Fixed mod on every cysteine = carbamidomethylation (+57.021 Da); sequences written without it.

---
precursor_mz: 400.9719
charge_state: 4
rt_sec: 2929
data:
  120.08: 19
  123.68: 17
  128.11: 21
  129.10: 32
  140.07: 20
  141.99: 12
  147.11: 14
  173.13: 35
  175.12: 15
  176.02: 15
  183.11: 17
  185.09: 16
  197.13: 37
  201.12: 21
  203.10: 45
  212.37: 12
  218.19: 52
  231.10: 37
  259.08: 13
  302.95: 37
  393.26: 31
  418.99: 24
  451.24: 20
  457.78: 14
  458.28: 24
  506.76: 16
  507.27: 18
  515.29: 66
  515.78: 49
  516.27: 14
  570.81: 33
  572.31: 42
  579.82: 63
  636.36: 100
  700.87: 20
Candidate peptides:
#1 VTELEDEVRNLRK, 99%
Chemical formula: C67H117N21O24; Calculated mass: 1599.8580 Da; Mass error: +0.3 ppm; Source protein: WD repeat-containing protein 18 (WDR18, Q9BV38); Protein positions: 402-414; Taxon: Homo sapiens; Order not fixed by the main ion series: V1-T2, V8-R12
Interpreted peaks: y1+ +K 147.11 | y6++ 393.26 | y7++ +E 457.78 | y8++ +D 515.29 | y9++ +E 579.82 | y10++ +L 636.36 | y11++ +E 700.87 | b2+ +VT 201.12 | y1-H2O+ 129.10 | y9-H2O++ 570.81 | b2-H2O+ 183.11 | a2+ 173.13 | int TE-CO 203.10 | int TE 231.10

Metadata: Taxonomy: Homo sapiens. Affinity purification–mass spectrometry to identify interaction partners of the histone acetyltransferase KAT6A. FLAG-HA-tagged wild-type KAT6A, a winged helix WH1 KQ-AA DNA-binding mutant and a FLAG-HA-GFP control were stably expressed in HEK293 cells and immunoprecipitated, in biological triplicates. Recorded for this sample: strain: HEK293; material: cells; extract: FLAG immunoprecipitation. Protease: trypsin. Instrument and fragmentation method: Q Exactive HF, HCD.